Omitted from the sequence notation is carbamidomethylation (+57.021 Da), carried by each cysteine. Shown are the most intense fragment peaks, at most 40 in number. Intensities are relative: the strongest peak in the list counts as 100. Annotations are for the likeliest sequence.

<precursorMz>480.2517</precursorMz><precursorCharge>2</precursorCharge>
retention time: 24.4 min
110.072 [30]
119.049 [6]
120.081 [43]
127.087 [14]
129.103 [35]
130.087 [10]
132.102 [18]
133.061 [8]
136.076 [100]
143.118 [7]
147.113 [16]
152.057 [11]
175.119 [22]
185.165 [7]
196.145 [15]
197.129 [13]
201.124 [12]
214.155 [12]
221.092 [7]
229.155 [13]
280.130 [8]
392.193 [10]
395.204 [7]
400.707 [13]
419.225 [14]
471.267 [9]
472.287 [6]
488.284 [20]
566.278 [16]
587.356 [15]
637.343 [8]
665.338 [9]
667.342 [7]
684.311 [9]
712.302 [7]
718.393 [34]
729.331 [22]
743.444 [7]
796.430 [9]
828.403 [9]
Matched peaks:
132.102: y1
796.430: y8
221.092: b2
729.331: b7
828.403: b8
712.302: b7-NH3
280.130: a3
395.204: int GSLH
110.072: H immonium
136.076: Y immonium
Top candidate: YGSLHGNVL, likely
Observed mass: 958.489 Da

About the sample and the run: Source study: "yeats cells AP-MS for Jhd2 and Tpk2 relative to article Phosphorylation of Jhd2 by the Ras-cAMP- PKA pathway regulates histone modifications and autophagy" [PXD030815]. The sample analysed here came from Saccharomyces cerevisiae. Sample conditions: material: affinity-purified protein complexes from cell lysate; medium: YPD rich medium; time: grown to OD600 1.0; extract: anti-FLAG or IgG bead affinity purification, on-bead trypsin digest. Digestion protease: trypsin. These are HCD spectra acquired on Q Exactive HF.